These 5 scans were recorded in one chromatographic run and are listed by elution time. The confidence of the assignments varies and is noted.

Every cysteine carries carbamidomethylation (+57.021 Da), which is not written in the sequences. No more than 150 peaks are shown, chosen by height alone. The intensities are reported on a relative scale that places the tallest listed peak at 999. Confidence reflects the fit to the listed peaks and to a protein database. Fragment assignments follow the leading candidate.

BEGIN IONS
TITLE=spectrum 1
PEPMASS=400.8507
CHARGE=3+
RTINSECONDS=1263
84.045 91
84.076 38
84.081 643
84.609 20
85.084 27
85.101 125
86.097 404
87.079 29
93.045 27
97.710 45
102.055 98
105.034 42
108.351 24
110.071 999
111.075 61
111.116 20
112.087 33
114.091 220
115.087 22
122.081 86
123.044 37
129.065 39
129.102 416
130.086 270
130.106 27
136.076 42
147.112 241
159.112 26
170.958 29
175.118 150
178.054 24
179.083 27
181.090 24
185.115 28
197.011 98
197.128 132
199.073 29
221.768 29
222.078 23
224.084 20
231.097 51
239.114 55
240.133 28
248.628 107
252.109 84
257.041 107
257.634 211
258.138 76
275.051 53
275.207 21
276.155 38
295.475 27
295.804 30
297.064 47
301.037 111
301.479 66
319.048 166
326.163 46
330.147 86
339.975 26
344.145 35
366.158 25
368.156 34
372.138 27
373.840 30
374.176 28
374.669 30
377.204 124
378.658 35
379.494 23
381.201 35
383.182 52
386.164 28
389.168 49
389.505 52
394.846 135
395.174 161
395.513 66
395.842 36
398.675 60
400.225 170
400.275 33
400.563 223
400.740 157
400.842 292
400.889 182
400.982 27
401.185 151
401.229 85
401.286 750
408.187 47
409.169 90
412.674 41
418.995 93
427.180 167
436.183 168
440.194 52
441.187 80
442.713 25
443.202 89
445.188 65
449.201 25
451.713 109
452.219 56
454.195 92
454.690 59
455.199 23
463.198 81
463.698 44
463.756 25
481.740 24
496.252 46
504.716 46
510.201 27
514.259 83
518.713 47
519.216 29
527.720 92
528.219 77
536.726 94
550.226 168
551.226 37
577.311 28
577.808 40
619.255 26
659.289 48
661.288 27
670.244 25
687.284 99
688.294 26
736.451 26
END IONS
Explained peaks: 147.112 [y1 +K], 276.155 [y2 +E], 436.183 [y3 +C], 536.726 [y8^2+], 383.182 [b6^2+], 463.198 [b7^2+ +C], 527.720 [b8^2+ +E], 129.102 [y1-H2O], 130.086 [y1-NH3], 661.288 [y5-NH3], 374.669 [b6-NH3^2+], 454.195 [b7-H2O^2+], 454.690 [b7-NH3^2+], 518.713 [b8-H2O^2+], 394.846 [p-H2O^3+], 395.174 [p-NH3^3+], 84.045 [Imm-E-H2O], 84.081 [Imm-K-NH3], 86.097 [Imm-L/I], 102.055 [Imm-E], 85.084 [Imm-K-NH3 isotope], 130.106 [y1-H2O isotope], 463.698 [b7^2+ isotope], 519.216 [b8-H2O^2+ isotope], 528.219 [b8^2+ isotope]
Match: KFSCEICEK
Confidence: likely, 80%
Precursor neutral mass: 1199.530 Da

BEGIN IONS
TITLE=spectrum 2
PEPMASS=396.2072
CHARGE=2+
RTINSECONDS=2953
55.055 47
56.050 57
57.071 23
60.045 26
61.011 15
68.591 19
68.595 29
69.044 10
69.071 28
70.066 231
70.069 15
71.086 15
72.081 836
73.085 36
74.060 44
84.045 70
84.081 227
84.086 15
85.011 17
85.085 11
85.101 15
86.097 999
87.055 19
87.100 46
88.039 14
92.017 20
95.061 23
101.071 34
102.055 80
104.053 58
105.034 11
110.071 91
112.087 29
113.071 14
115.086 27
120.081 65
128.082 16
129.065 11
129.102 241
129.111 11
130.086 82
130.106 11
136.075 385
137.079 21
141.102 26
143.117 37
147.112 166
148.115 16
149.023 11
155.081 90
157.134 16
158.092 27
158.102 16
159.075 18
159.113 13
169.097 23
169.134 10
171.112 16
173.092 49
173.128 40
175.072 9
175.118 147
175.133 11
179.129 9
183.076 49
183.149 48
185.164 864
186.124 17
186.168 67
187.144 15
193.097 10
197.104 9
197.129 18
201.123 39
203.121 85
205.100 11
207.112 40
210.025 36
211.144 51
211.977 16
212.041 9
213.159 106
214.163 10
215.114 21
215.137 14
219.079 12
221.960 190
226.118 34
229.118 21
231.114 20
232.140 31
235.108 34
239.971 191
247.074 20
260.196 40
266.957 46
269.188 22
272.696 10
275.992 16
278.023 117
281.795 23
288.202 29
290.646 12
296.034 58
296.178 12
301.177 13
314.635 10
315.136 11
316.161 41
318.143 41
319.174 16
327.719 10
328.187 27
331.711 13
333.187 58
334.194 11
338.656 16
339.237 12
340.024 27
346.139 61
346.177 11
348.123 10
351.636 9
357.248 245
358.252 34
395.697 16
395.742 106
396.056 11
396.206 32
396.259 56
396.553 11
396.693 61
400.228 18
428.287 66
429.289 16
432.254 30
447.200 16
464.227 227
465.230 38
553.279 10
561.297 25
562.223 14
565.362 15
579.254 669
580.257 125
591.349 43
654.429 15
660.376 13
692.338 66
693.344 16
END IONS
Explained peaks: 175.118 [y1 +R], 232.140 [y2 +G], 333.187 [y3 +T], 464.227 [y4 +M], 579.254 [y5 +D], 692.338 [y6 +I], 213.159 [b2 +VI], 328.187 [b3 +D], 158.092 [y1-NH3], 215.114 [y2-NH3], 316.161 [y3-NH3], 447.200 [y4-NH3], 562.223 [y5-NH3], 185.164 [a2], 396.206 [p^2+], 159.075 [int(TG)], 201.123 [int(ID-CO)], 219.079 [int(DM-CO)], 229.118 [int(ID)], 247.074 [int(DM)], 348.123 [int(DMT)], 72.081 [Imm-V], 74.060 [Imm-T], 86.097 [Imm-L/I], 88.039 [Imm-D], 104.053 [Imm-M], 112.087 [Imm-R-NH3], 73.085 [Imm-V isotope], 87.100 [Imm-L/I isotope], 186.168 [a2 isotope], 214.163 [b2 isotope], 334.194 [y3 isotope], 465.230 [y4 isotope], 580.257 [y5 isotope], 693.344 [y6 isotope]
Match: VIDMTGR
Confidence: confident, 99%
Calculated mass: 790.4007 Da; Backbone bonds with an ion: 6 of 6; Precursor neutral mass: 790.400 Da

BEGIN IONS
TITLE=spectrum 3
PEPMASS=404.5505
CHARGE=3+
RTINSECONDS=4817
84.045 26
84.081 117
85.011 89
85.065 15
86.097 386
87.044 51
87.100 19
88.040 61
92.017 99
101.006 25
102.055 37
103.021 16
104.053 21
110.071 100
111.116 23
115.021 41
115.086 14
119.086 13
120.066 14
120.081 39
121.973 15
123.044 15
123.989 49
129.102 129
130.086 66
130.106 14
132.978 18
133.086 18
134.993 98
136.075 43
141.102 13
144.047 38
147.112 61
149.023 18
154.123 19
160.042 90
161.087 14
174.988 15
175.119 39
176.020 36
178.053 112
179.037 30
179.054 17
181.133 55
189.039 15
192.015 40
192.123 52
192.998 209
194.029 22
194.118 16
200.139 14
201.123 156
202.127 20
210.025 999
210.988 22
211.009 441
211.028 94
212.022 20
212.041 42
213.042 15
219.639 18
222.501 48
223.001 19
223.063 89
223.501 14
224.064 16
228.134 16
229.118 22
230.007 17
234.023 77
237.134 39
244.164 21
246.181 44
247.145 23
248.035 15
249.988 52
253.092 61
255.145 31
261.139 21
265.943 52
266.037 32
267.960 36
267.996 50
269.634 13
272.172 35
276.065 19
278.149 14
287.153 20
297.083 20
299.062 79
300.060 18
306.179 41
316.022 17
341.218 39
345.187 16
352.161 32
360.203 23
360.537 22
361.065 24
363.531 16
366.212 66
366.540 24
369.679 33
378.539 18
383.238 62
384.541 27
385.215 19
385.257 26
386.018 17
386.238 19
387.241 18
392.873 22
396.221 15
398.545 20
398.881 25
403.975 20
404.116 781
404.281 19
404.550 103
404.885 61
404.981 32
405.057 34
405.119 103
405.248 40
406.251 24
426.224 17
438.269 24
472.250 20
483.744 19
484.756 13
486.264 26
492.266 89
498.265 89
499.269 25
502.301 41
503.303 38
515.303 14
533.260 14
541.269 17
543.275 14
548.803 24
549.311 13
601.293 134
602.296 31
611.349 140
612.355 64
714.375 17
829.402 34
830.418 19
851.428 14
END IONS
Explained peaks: 147.112 [y1 +K], 244.164 [y2 +P], 611.349 [y6], 306.179 [y6^2+], 492.266 [y9^2+ +RES], 548.803 [y10^2+ +L], 229.118 [b2 +DL], 385.215 [b3 +R], 601.293 [b5 +ES], 129.102 [y1-H2O], 130.086 [y1-NH3], 88.040 [a1], 201.123 [a2], 398.545 [p-H2O^3+], 404.550 [p^3+], 486.264 [int(LRES)], 84.045 [Imm-E-H2O], 84.081 [Imm-K-NH3], 86.097 [Imm-L/I], 102.055 [Imm-E], 87.100 [Imm-L/I isotope], 130.106 [y1-H2O isotope], 202.127 [a2 isotope], 398.881 [p-H2O^3+ isotope], 404.885 [p^3+ isotope], 602.296 [b5 isotope], 612.355 [y6 isotope]
Match: DLRESPAQAPK
Confidence: confident, 98%
Calculated mass: 1210.6306 Da; Backbone bonds with an ion: 6 of 10; Source protein: Probable G-protein coupled receptor 179 (GPR179, Q6PRD1); Precursor neutral mass: 1210.630 Da

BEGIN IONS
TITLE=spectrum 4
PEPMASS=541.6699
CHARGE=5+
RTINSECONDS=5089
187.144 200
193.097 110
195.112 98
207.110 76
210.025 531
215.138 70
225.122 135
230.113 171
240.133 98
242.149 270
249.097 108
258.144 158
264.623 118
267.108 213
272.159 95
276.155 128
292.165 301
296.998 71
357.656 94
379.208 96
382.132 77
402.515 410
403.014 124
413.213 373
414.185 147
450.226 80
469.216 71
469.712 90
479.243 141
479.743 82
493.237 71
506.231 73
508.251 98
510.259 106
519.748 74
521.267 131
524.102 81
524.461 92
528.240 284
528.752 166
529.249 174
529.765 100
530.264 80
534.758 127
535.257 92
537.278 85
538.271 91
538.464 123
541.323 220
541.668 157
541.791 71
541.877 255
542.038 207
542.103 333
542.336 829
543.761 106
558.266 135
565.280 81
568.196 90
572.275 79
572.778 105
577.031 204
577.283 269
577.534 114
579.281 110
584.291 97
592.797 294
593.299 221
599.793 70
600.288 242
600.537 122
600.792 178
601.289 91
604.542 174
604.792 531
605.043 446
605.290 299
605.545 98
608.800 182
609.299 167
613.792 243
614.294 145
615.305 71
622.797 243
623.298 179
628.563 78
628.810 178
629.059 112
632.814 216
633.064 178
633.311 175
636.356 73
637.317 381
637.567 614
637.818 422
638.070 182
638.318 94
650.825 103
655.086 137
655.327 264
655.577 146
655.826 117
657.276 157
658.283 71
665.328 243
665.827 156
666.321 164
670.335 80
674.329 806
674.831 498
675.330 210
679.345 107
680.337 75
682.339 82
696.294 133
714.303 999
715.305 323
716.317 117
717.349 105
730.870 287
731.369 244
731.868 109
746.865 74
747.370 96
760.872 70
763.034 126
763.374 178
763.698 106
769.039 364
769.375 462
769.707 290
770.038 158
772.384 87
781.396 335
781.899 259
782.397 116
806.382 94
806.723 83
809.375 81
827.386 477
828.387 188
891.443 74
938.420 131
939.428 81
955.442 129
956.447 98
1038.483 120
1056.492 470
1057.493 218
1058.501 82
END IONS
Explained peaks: 276.155 [y2 +EK], 413.213 [y3 +H], 207.110 [y3^2+], 528.240 [y4 +D], 264.623 [y4^2+], 657.276 [y5 +E], 714.303 [y6 +G], 357.656 [y6^2+], 827.386 [y7 +L], 955.442 [y8 +Q], 1056.492 [y9 +T], 528.752 [y9^2+], 592.797 [y10^2+ +K], 674.329 [y11^2+ +Y], 730.870 [y12^2+ +I], 781.396 [y13^2+ +T], 521.267 [y13^3+], 891.443 [y15^2+ +GY], 680.337 [y17^3+ +KE], 769.039 [y19^3+ +HE], 272.159 [b3 +SAL], 537.278 [b5 +QH], 666.321 [b6 +E], 572.275 [b10^2+], 622.797 [b11^2+ +T], 679.345 [b12^2+ +I], 760.872 [b13^2+ +Y], 258.144 [y2-H2O], 696.294 [y6-H2O], 809.375 [y7-H2O], 938.420 [y8-NH3], 469.216 [y8-H2O^2+], 469.712 [y8-NH3^2+], 1038.483 [y9-H2O], 519.748 [y9-H2O^2+], 584.291 [y10-NH3^2+], 665.328 [y11-H2O^2+], 772.384 [y13-H2O^2+], 613.792 [b11-H2O^2+], 670.335 [b12-H2O^2+], 538.271 [p-NH3^5+], 541.668 [p^5+], 187.144 [int(TI-CO)], 215.138 [int(TI)], 230.113 [int(TQ)], 242.149 [int(LQ)], 249.097 [int(HE-H2O)], 267.108 [int(HE)], 292.165 [int(YK)], 379.208 [int(LQH)], 382.132 [int(EDH)], 508.251 [int(LQHE)], 529.249 [y9^2+ isotope], 572.778 [b10^2+ isotope], 593.299 [y10^2+ isotope], 614.294 [b11-H2O^2+ isotope], 623.298 [b11^2+ isotope], 658.283 [y5 isotope], 665.827 [y11-H2O^2+ isotope], 674.831 [y11^2+ isotope], 675.330 [y11^2+ 2nd isotope], 715.305 [y6 isotope], 731.369 [y12^2+ isotope], 731.868 [y12^2+ 2nd isotope], 769.375 [y19^3+ isotope], 769.707 [y19^3+ 2nd isotope], 770.038 [y19^3+ 3rd isotope], 781.899 [y13^2+ isotope], 782.397 [y13^2+ 2nd isotope], 828.387 [y7 isotope], 939.428 [y8-NH3 isotope], 956.447 [y8 isotope], 1057.493 [y9 isotope], 1058.501 [y9 2nd isotope]
Match: SALQHEKEGYTIYKTQLGEDHEK
Confidence: confident, 99%
Calculated mass: 2703.3140 Da; Backbone bonds with an ion: 17 of 22; Precursor neutral mass: 2703.313 Da

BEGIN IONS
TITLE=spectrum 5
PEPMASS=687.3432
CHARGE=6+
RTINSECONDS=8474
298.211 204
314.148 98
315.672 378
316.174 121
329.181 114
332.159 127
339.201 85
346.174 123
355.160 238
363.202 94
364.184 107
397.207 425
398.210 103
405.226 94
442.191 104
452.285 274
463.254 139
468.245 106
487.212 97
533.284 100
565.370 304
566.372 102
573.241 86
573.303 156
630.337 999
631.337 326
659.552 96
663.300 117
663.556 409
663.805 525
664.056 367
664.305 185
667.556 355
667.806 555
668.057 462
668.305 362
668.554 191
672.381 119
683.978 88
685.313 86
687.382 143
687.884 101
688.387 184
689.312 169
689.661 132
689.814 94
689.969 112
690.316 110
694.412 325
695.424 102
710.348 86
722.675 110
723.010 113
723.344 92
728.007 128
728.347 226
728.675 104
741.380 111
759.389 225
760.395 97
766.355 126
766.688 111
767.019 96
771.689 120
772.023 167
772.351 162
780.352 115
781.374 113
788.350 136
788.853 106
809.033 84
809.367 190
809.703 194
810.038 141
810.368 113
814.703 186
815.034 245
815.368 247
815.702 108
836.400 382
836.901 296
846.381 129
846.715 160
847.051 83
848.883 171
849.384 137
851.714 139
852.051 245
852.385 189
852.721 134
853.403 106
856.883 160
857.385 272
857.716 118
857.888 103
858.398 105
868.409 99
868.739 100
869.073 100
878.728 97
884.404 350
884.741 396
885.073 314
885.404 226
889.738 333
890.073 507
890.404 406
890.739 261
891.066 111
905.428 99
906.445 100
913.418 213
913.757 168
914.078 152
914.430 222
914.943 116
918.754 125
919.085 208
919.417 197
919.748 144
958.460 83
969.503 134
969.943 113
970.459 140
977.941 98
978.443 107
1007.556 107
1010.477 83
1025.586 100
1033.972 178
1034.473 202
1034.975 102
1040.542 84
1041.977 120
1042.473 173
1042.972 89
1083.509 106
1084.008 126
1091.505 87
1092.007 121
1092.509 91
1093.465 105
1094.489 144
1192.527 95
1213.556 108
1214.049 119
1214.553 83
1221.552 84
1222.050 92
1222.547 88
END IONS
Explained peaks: 487.212 [y7^2+], 788.350 [y12^2+], 856.883 [y13^2+ +H], 913.418 [y14^2+ +I], 977.941 [y15^2+ +E], 1041.977 [y16^2+ +Q], 1091.505 [y17^2+ +V], 728.007 [y17^3+], 771.689 [y18^3+ +M], 1221.552 [y19^2+ +E], 814.703 [y19^3+], 857.385 [y20^3+ +Q], 889.738 [y21^3+ +P], 918.754 [y22^3+ +S], 298.211 [b3 +ILA], 452.285 [b5 +PG], 565.370 [b6 +I], 694.412 [b7 +E], 1007.556 [b10-H2O], 314.148 [int(PFS-H2O)], 329.181 [int(SLQ)], 332.159 [int(PFS)], 339.201 [int(LAPG)], 355.160 [int(PQE)], 397.207 [int(PGIE)], 442.191 [int(SPQE)], 573.303 [int(PFSLQ)], 398.210 [int(PGIE) isotope], 566.372 [b6 isotope], 728.347 [y17^3+ isotope], 728.675 [y17^3+ 2nd isotope], 772.023 [y18^3+ isotope], 772.351 [y18^3+ 2nd isotope], 788.853 [y12^2+ isotope], 815.034 [y19^3+ isotope], 815.368 [y19^3+ 2nd isotope], 815.702 [y19^3+ 3rd isotope], 857.716 [y20^3+ isotope], 890.073 [y21^3+ isotope], 890.404 [y21^3+ 2nd isotope], 890.739 [y21^3+ 3rd isotope], 919.085 [y22^3+ isotope], 919.417 [y22^3+ 2nd isotope], 919.748 [y22^3+ 3rd isotope], 978.443 [y15^2+ isotope], 1042.473 [y16^2+ isotope], 1042.972 [y16^2+ 2nd isotope], 1092.007 [y17^2+ isotope], 1092.509 [y17^2+ 2nd isotope], 1222.050 [y19^2+ isotope], 1222.547 [y19^2+ 2nd isotope]
Match: ILAPGIEPFSLQVSPQEMVQEIHQVLM[Oxidation]DREDTCHR
Confidence: possible, 55%
Other possibilities: ILAPGIEPFSLQVSPQEM[Oxidation]VQEIHQVLMDREDTCHR (possible, 45%)
Precursor neutral mass: 4118.016 Da

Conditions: Species in the dataset: Homo sapiens and Mus musculus. The peptides come from proteins digested with trypsin. These spectra were measured on Q Exactive.